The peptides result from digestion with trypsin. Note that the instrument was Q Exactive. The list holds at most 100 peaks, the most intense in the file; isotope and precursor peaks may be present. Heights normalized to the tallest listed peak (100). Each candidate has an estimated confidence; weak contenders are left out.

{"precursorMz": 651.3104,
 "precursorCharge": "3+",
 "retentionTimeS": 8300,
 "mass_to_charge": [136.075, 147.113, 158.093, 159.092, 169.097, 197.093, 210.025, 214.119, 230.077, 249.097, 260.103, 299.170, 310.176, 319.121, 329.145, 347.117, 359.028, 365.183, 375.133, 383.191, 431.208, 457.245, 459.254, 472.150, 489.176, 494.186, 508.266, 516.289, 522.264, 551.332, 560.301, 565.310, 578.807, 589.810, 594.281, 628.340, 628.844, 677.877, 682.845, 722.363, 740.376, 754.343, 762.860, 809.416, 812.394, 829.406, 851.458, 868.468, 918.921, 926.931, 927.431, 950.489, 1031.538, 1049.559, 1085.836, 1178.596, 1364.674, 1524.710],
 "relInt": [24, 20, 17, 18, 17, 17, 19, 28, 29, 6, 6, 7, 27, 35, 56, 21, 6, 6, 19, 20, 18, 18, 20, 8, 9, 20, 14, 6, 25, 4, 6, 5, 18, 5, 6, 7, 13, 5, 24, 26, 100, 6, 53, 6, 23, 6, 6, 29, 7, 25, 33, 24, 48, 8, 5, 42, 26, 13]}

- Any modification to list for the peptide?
  Yes, modified as follows: carbamidomethylation on C5.

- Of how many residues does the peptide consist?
  Length: 14 residues.

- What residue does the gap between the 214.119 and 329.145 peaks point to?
  A gap of 115.026 fits aspartate (D), residue mass 115.027.

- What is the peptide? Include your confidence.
  VNDVC[+57.0215]WFYKPWFYK
Conf.: near certain, 99%

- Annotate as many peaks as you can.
  136.075 immonium Y | 147.113 y1+ | 159.092 immonium W | 197.093 b2-NH3+ | 214.119 b2+ | 230.077 int. ND | 310.176 y2+ | 319.121 int. C[+57.0215]W-CO | 329.145 b3+ | 347.117 int. C[+57.0215]W | 375.133 int. DVC[+57.0215] | 431.208 int. PWF | 457.245 y3+ | 489.176 int. NDVC[+57.0215] | 494.186 int. C[+57.0215]WF | 589.810 y8++ | 682.845 y9++ | 740.376 y5+ | 754.343 y10-NH3++ | 762.860 y10++ | 812.394 y11++ | 868.468 y6+ | 926.931 y13++ | 927.431 y13++ iso1 | 1031.538 y7+ | 1178.596 y8+ | 1364.674 y9+ | 1524.710 y10+
Probably co-isolated: NALPQLHFWPHLVVYLNTPTNK [z=4] - 299.170 b3+ | 459.254 y4+ | 560.301 y5+ | 950.489 y8+ | 1049.559 y9+